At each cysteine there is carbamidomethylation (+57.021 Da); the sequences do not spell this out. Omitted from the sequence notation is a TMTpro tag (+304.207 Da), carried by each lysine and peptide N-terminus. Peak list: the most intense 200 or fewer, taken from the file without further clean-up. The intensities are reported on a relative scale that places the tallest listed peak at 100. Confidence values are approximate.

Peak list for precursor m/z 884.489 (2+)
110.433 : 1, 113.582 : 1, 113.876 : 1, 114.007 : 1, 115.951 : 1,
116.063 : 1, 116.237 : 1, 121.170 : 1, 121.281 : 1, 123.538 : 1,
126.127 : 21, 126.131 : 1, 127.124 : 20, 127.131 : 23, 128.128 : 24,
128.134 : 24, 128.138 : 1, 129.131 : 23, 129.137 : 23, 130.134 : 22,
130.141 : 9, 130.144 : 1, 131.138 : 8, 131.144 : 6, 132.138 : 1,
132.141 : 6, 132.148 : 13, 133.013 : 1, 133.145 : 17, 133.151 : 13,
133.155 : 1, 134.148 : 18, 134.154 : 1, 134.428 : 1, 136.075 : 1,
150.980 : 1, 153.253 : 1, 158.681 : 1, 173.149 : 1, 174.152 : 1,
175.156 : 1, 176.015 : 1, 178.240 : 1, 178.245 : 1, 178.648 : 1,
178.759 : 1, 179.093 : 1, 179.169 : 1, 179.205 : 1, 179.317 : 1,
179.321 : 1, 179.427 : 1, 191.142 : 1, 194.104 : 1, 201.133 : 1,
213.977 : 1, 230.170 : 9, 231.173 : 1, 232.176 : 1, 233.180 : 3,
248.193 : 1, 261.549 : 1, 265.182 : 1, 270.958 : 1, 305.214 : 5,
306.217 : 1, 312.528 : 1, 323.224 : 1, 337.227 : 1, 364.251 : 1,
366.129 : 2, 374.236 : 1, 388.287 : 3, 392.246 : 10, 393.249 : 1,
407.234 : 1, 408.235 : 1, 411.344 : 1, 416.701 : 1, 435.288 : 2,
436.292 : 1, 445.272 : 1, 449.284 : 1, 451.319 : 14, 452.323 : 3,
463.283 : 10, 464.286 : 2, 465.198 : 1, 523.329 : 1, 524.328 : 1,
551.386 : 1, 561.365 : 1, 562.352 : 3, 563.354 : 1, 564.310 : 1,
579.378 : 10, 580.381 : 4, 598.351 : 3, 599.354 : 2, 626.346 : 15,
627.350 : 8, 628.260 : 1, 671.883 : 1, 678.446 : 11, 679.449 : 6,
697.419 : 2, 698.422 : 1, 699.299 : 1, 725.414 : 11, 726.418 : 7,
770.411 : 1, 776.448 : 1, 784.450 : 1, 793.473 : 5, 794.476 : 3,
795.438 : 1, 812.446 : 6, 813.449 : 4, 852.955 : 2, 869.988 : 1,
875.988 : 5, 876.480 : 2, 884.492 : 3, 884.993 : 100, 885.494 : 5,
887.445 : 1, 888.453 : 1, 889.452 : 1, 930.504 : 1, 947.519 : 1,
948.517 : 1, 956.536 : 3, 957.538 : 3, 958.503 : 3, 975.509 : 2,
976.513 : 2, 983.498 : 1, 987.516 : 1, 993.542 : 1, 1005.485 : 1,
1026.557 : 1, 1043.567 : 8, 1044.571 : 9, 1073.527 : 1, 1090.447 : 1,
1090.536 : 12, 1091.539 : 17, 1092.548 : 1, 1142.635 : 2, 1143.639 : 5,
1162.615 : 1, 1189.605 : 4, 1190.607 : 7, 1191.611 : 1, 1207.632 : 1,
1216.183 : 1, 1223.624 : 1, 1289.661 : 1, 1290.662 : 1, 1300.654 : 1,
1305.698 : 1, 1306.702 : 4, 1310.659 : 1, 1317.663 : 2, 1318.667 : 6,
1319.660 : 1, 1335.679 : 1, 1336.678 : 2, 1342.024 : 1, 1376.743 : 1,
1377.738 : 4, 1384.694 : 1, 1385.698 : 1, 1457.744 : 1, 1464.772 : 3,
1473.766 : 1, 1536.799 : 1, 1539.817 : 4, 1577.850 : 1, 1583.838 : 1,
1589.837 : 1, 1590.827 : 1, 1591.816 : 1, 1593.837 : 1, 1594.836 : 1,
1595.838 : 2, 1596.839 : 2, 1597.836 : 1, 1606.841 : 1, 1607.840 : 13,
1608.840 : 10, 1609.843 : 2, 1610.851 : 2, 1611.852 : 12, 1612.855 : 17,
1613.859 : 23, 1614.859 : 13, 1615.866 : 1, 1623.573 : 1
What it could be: {"SAYVSYDVQK": "99%"}
Bond coverage: 9 of 9
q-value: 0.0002
Species: Homo sapiens
Observed mass: 1766.963 Da
Marked peaks: 451.319: y1, 579.378: y2, 678.446: y3, 793.473: y4, 956.536: y5, 1043.567: y6, 1142.635: y7, 1305.698: y8, 1376.743: y9, 392.246: b1, 463.283: b2, 626.346: b3, 725.414: b4, 812.446: b5, 975.509: b6, 1090.536: b7, 1189.605: b8, 1317.663: b9, 561.365: y2-H2O, 562.352: y2-NH3, 776.448: y4-NH3, 445.272: b2-H2O, 364.251: a1, 435.288: a2, 598.351: a3, 697.419: a4, 784.450: a5, 947.519: a6, 1289.661: a9, 884.492: precursor 2+, 366.129: SYD internal, 465.198: VSYD internal, 136.075: Y immonium, 305.214: intact tag, 126.127: reporter, 126.131: reporter, 127.124: reporter, 127.131: reporter, 128.128: reporter, 128.134: reporter, 128.138: reporter, 129.131: reporter, 129.137: reporter, 130.134: reporter, 130.141: reporter, 130.144: reporter, 131.138: reporter, 131.144: reporter, 132.138: reporter, 132.141: reporter, 132.148: reporter, 133.145: reporter, 133.151: reporter, 133.155: reporter, 134.148: reporter, 134.154: reporter, 306.217: intact tag isotope, 393.249: b1 isotope, 436.292: a2 isotope, 452.323: y1 isotope, 464.286: b2 isotope, 563.354: y2-NH3 isotope, 580.381: y2 isotope, 599.354: a3 isotope, 627.350: b3 isotope, 679.449: y3 isotope, 698.422: a4 isotope, 726.418: b4 isotope, 794.476: y4 isotope, 813.449: b5 isotope, 957.538: y5 isotope, 976.513: b6 isotope, 1044.571: y6 isotope

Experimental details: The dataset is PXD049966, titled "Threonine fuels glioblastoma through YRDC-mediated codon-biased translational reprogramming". The sample under study is from Homo sapiens. The study asks how threonine and the tRNA t6A-modifying enzyme YRDC support elevated translation in glioblastoma stem cells. Proteomes of patient-derived glioblastoma stem cells grown in control or threonine-altered medium were compared using multiplexed TMTpro labelling. The protease here was trypsin. These are HCD spectra acquired on Orbitrap Fusion Lumos.